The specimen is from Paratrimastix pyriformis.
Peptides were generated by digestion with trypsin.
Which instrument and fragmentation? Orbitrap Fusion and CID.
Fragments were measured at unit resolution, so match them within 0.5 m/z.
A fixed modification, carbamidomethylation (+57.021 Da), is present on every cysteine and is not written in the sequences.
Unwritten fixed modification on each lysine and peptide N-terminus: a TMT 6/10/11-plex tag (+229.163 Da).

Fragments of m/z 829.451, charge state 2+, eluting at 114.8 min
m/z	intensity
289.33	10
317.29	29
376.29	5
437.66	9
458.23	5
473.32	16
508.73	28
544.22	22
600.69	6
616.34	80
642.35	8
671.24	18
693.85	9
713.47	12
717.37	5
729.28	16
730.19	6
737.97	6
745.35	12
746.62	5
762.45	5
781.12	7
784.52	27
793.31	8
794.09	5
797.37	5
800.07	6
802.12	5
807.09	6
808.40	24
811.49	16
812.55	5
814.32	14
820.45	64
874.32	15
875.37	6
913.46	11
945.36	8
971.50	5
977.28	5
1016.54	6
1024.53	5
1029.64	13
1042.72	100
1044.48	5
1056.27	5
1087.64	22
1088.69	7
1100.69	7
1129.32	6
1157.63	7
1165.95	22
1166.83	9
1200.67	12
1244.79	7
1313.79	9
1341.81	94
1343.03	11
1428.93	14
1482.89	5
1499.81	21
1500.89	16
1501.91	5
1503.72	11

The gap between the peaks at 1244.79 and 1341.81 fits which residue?
The difference is 97.02, which corresponds to proline (P), residue mass 97.05.

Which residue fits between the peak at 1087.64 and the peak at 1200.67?
A difference of 113.03 is observed; it matches leucine or isoleucine (L/I), residue mass 113.08.

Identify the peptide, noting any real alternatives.
  SPSDEEAAALLLGR | almost certain

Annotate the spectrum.
289.33 a1
317.29 b1
458.23 y4
473.32 a3
616.34 b4
642.35 y6
713.47 y7
717.37 a5
745.35 b5
784.52 y8
820.45 precursor-H2O²⁺
874.32 b6
875.37 b6 13C
913.46 y9
945.36 b7
1016.54 b8
1024.53 y10-H2O
1042.72 y10
1087.64 b9
1088.69 b9 13C
1157.63 y11
1200.67 b10
1244.79 y12
1313.79 b11
1341.81 y13

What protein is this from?
Uncharacterized protein (PAPYR_6489, A0ABQ8UKG1), residues 124 to 137.